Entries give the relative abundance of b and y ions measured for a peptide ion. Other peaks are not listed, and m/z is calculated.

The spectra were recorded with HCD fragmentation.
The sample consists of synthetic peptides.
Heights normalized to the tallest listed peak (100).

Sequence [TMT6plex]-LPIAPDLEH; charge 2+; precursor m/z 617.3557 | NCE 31
- 156.077:100.0 (y1)
- 285.119:17.0 (y2)
- 343.254:53.0 (b1)
- 398.203:11.0 (y3)
- 440.307:3.0 (b2)
- 513.230:2.0 (y4)
- 553.391:22.0 (b3)
- 610.283:24.0 (y5)
- 624.428:68.0 (b4)
- 681.320:9.0 (y6)
- 836.508:56.0 (b6)
- 891.457:20.0 (y8)
- 949.592:21.0 (b7)
- 1078.635:53.0 (b8)

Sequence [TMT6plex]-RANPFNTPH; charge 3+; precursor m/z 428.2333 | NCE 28
- 156.077:42.0 (y1)
- 193.639:1.0 (b1++)
- 253.130:28.0 (y2)
- 286.179:8.0 (b3++)
- 334.706:5.0 (b4++)
- 354.177:1.0 (y3)
- 356.674:3.0 (y6++)
- 408.240:23.0 (b5++)
- 457.308:1.0 (b2)
- 465.261:94.0 (b6++)
- 468.220:4.0 (y4)
- 515.785:100.0 (b7++)
- 564.312:5.0 (b8++)
- 571.351:3.0 (b3)
- 615.289:3.0 (y5)
- 712.341:2.0 (y6)
- 815.473:1.0 (b5)
- 929.515:3.0 (b6)

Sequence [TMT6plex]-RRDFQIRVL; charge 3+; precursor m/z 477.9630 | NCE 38
- 132.102:20.3 (y1)
- 193.639:3.4 (b1++)
- 231.170:10.2 (y2)
- 250.681:59.3 (y4++)
- 271.690:54.2 (b2++)
- 329.203:32.2 (b3++)
- 386.271:16.9 (b1)
- 387.271:16.9 (y3)
- 402.738:16.9 (b4++)
- 445.758:6.8 (y7++)
- 466.767:25.4 (b5++)
- 500.355:28.8 (y4)
- 523.309:30.5 (b6++)
- 523.809:30.5 (y8++)
- 628.414:35.6 (y5)
- 775.482:100.0 (y6)
- 890.509:40.7 (y7)

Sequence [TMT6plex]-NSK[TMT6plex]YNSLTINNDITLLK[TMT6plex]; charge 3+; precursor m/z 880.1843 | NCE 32
- 344.213:4.0 (b1)
- 376.276:46.0 (y1)
- 394.755:4.0 (b3++)
- 431.245:1.0 (b2)
- 476.287:4.0 (b4++)
- 489.360:41.0 (y2)
- 533.308:11.0 (b5++)
- 576.824:26.0 (b6++)
- 602.444:30.0 (y3)
- 633.366:47.0 (b7++)
- 683.890:90.0 (b8++)
- 703.492:73.0 (y4)
- 740.432:37.0 (b9++)
- 788.503:3.0 (b3)
- 797.454:42.0 (b10++)
- 816.576:36.0 (y5)
- 844.493:1.0 (y13++)
- 854.475:25.0 (b11++)
- 911.989:100.0 (b12++)
- 931.603:19.0 (y6)
- 951.566:3.0 (b4)
- 968.531:28.0 (b13++)
- 1019.055:20.0 (b14++)
- 1045.646:20.0 (y7)
- 1065.609:4.0 (b5)
- 1075.597:8.0 (b15++)
- 1104.654:1.0 (y15++)
- 1132.139:6.0 (b16++)
- 1148.170:2.0 (y16++)
- 1152.641:5.0 (b6)
- 1159.688:36.0 (y8)
- 1265.725:9.0 (b7)
- 1272.772:12.0 (y9)
- 1366.773:9.0 (b8)
- 1373.820:12.0 (y10)
- 1479.857:5.0 (b9)
- 1486.904:2.0 (y11)
- 1573.936:2.0 (y12)
- 1593.900:3.0 (b10)
- 1822.970:2.0 (b12)

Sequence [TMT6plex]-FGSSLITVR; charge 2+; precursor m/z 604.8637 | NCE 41
- 175.119:100.0 (y1)
- 274.187:12.0 (y2)
- 375.235:11.0 (y3)
- 377.239:17.0 (b1)
- 434.260:8.0 (b2)
- 488.319:7.0 (y4)
- 521.292:16.0 (b3)
- 601.403:5.0 (y5)
- 608.324:81.0 (b4)
- 688.435:6.0 (y6)
- 721.408:99.0 (b5)
- 775.467:6.0 (y7)
- 832.489:30.0 (y8)
- 834.492:32.0 (b6)
- 935.540:16.0 (b7)

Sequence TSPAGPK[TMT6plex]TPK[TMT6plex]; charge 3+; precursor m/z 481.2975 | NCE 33
- 189.087:11.4 (b2)
- 237.168:5.1 (y2++)
- 357.177:1.3 (b4)
- 376.276:6.3 (y1)
- 466.321:3.8 (y4++)
- 473.328:54.4 (y2)
- 514.847:51.9 (y5++)
- 543.358:100.0 (y6++)
- 574.376:6.3 (y3)
- 578.876:62.0 (y7++)
- 627.403:76.0 (y8++)

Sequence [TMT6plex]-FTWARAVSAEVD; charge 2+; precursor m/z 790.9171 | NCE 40
- 134.045:17.0 (y1)
- 233.113:26.0 (y2)
- 377.239:59.0 (b1)
- 478.286:52.0 (b2)
- 481.774:11.0 (b6++)
- 531.308:10.0 (b7++)
- 574.824:27.0 (b8++)
- 610.343:29.0 (b9++)
- 664.366:48.0 (b3)
- 674.864:100.0 (b10++)
- 724.398:11.0 (b11++)
- 735.403:45.0 (b4)
- 891.504:5.0 (b5)
- 1103.548:11.0 (y10)
- 1204.596:18.0 (y11)
- 1219.678:6.0 (b9)
- 1348.721:9.0 (b10)

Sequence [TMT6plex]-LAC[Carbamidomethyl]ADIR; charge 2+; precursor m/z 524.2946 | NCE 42
- 175.119:32.0 (y1)
- 288.203:100.0 (y2)
- 343.254:13.0 (b1)
- 414.291:9.0 (b2)
- 574.322:9.0 (b3)
- 645.359:5.0 (b4)
- 705.335:3.0 (y6)
- 760.386:31.0 (b5)